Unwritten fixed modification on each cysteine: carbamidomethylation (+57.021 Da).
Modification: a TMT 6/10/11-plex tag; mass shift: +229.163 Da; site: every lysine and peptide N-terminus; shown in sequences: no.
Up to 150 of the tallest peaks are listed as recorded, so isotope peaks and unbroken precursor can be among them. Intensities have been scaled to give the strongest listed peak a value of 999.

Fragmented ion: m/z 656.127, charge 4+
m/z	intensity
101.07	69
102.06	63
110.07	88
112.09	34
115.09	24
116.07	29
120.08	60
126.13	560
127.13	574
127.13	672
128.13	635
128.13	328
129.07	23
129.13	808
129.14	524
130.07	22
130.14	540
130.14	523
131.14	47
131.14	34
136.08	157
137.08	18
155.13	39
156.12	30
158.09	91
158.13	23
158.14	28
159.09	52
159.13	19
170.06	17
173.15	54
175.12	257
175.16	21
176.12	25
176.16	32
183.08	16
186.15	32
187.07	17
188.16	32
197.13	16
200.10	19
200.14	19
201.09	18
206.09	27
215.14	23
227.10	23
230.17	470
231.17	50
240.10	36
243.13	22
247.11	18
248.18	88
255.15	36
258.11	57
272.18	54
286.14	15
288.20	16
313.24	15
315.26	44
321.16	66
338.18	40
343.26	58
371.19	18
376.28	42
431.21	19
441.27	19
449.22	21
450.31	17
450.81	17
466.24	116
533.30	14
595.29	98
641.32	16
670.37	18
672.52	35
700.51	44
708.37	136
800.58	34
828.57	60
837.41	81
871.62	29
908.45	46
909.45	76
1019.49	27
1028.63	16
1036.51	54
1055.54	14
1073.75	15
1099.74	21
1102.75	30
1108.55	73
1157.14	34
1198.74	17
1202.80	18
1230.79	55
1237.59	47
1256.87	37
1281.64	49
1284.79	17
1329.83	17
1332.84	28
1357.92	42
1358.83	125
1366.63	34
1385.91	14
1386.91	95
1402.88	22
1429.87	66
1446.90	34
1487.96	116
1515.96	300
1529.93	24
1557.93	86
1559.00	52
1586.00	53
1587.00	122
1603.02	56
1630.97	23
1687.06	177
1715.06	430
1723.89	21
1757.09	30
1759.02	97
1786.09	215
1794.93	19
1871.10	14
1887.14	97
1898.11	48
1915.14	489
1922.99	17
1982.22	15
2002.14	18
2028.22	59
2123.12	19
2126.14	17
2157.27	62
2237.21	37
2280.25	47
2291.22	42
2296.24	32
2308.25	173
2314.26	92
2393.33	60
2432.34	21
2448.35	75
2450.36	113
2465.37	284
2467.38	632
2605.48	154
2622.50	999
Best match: LKQAKEEAQAEIEQYR - high
PTMs: only the fixed ones
Elemental formula: C107[13C]12H196N27[15N]3O35
Calculated monoisotopic mass: 2620.4793 Da
Intensity explained: 50%
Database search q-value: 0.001
Source protein: V-type proton ATPase subunit G 1 (ATP6V1G1, O75348)
Species: Homo sapiens
Precursor neutral mass: 2620.479 Da
Identified fragments: 175.12 = y1, 338.18 = y2, 466.24 = y3, 595.29 = y4, 708.37 = y5, 837.41 = y6, 908.45 = y7, 1036.51 = y8, 343.26 = b1, 700.51 = b2, 828.57 = b3, 450.31 = b4++, 1256.87 = b5, 1385.91 = b6, 1586.00 = b8, 158.09 = y1-NH3, 321.16 = y2-NH3, 449.22 = y3-NH3, 1019.49 = y8-NH3, 315.26 = a1, 672.52 = a2, 800.58 = a3, 1357.92 = a6, 101.07 = imm(Q), 102.06 = imm(E), 112.09 = imm(R-NH3), 136.08 = imm(Y), 230.17 = intact tag, 126.13 = reporter ion, 127.13 = reporter ion, 127.13 = reporter ion, 128.13 = reporter ion, 128.13 = reporter ion, 129.13 = reporter ion, 129.14 = reporter ion, 130.14 = reporter ion, 130.14 = reporter ion, 131.14 = reporter ion, 131.14 = reporter ion, 137.08 = imm(Y) isotope, 176.12 = y1 isotope, 231.17 = intact tag isotope, 450.81 = b4++ isotope

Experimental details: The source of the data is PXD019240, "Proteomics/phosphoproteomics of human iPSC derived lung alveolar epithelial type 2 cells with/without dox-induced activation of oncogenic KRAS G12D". Species of origin: Homo sapiens. Tryptic digestion, TMT 10-plex labelling of eight samples, pooling, basic reversed-phase HPLC into 12 fractions; each fraction analysed directly for proteome and after phosphopeptide enrichment; HCD on Q Exactive HF-X; MaxQuant/Andromeda peak lists. Digestion protease: trypsin. Acquisition instrument: Q Exactive HF-X. Charge deconvolution was applied to those fragments whose charge was readable.